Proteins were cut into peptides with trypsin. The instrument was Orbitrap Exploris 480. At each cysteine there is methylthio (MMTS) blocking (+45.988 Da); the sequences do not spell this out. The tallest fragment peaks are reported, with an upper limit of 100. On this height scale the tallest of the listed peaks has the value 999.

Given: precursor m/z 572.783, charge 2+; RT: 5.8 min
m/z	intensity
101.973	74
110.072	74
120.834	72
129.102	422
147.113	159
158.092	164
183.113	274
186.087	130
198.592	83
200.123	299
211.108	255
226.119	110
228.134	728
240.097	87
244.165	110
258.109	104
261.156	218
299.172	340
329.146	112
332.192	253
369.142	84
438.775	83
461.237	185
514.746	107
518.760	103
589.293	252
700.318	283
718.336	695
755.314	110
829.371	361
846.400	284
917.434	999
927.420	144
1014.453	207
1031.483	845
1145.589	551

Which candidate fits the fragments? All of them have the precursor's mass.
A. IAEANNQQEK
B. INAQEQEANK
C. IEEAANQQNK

Answer: B
Matched b and y fragment ions: 2 for A, 11 for B and 3 for C.

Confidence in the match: 99%
Ion assignments:
* 129.10 = y1-H2O+
* 147.11 = y1+
* 158.09 = internal-NA-CO
* 186.09 = internal-NA
* 211.11 = b2-NH3+
* 228.13 = b2+
* 240.10 = internal-QE-H2O
* 258.11 = internal-QE
* 261.16 = y2+
* 299.17 = b3+
* 329.15 = internal-AQE
* 332.19 = y3+
* 461.24 = y4+
* 589.29 = y5+
* 718.34 = y6+
* 829.37 = y7-NH3+
* 846.40 = y7+
* 917.43 = y8+
* 1014.45 = y9-NH3+
* 1031.48 = y9+